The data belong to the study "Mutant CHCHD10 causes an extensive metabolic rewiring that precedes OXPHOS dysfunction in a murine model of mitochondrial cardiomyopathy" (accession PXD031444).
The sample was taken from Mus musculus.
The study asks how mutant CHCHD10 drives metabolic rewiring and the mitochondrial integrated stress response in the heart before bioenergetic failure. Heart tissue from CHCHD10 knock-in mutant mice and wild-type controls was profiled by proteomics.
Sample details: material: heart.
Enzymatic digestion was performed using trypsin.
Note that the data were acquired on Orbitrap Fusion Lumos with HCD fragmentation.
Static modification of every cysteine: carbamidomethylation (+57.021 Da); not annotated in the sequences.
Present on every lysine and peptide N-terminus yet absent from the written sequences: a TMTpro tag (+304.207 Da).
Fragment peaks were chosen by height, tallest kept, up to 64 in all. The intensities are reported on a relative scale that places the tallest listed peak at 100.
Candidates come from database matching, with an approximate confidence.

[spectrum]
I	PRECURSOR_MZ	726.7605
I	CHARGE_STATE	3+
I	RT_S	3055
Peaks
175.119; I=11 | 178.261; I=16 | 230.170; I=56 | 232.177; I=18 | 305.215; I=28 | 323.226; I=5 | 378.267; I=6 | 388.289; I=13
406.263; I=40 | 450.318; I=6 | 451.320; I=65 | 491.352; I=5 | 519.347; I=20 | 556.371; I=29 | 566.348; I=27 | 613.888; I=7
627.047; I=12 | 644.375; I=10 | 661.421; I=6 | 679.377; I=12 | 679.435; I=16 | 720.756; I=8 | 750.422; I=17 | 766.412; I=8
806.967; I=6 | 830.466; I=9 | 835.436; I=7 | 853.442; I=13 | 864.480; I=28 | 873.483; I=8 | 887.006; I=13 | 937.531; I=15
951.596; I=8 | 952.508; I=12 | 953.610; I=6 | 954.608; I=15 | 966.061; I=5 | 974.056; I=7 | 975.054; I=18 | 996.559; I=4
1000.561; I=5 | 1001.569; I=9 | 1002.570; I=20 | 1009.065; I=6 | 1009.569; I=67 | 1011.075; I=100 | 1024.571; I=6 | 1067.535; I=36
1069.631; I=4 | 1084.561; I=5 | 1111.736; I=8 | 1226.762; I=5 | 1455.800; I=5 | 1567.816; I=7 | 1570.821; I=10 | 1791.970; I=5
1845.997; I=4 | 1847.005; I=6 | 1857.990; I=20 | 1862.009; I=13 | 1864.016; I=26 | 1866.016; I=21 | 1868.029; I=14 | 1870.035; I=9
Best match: TICSSVDKLDK [almost certain, 99%]
Theoretical neutral mass: 2177.2547 Da; Share of listed intensity explained: 42%; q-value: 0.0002; Neutral mass: 2177.260 Da
Ions assigned: y(1) 451.320, b(1) 406.263, b(7) 1067.535, y(4)^2 556.371, cleaved tag 305.215, b(10)^2 864.480, y(2) 566.348, b(2) 519.347, b(8)^2 750.422, y(3) 679.435, y(10)^2 887.006, b(5) 853.442, b(3) 679.377, b(6) 952.508, y(9)^2 830.466, parent-H2O^3 720.756, y(4) 1111.736, b(4) 766.412, y(5)^2 613.888, b(5)-H2O 835.436, b(9)^2 806.967, a(1) 378.267, y(3)-H2O 661.421, a(2) 491.352, y(5) 1226.762